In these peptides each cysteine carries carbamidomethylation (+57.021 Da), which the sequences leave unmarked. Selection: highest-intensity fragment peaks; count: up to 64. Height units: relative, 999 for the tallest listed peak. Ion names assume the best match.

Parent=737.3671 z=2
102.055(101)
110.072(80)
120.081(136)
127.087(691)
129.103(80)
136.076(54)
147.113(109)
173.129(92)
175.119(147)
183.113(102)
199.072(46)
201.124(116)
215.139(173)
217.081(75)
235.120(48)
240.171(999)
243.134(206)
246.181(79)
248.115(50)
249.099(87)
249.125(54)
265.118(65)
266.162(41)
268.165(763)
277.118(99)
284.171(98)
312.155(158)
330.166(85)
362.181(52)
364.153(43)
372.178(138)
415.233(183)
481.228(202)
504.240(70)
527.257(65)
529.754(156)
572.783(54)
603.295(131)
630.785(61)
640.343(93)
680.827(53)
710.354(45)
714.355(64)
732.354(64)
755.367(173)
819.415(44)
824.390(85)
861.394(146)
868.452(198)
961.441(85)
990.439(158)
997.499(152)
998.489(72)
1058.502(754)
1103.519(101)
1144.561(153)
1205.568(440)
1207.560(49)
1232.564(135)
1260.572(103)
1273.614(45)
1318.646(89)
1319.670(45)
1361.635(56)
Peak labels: [(147.11, "y1 +K"), (284.17, "y2 +H"), (527.26, "y4 +NE"), (640.34, "y5 +L"), (755.37, "y6 +D"), (868.45, "y7 +L"), (997.50, "y8 +E"), (1144.56, "y9 +F"), (572.78, "y9++"), (1273.61, "y10 +E"), (680.83, "y11++ +S"), (201.12, "b2 +LS"), (330.17, "b3 +E"), (129.10, "y1-H2O"), (266.16, "y2-H2O"), (183.11, "b2-H2O"), (312.16, "b3-H2O"), (173.13, "a2"), (364.15, "internal SEF"), (102.06, "imm. E"), (110.07, "imm. H"), (120.08, "imm. F")]
Shortlist:
#1 LSEFELDLNEHK - confident
Modifications: none; Chemical formula: C65H100N16O23; Theoretical neutral mass: 1472.7147 Da; Error: +3.3 ppm; Cleavages seen: 10 of 11; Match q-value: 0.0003; Neutral mass: 1472.720 Da

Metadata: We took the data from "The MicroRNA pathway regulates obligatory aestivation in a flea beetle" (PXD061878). The sample is from Psylliodes chrysocephalus. Conditions of this sample: material: whole body, adult females (pool of 4). Proteolysis: trypsin. The instrument in this experiment was Q Exactive; ions were fragmented by HCD.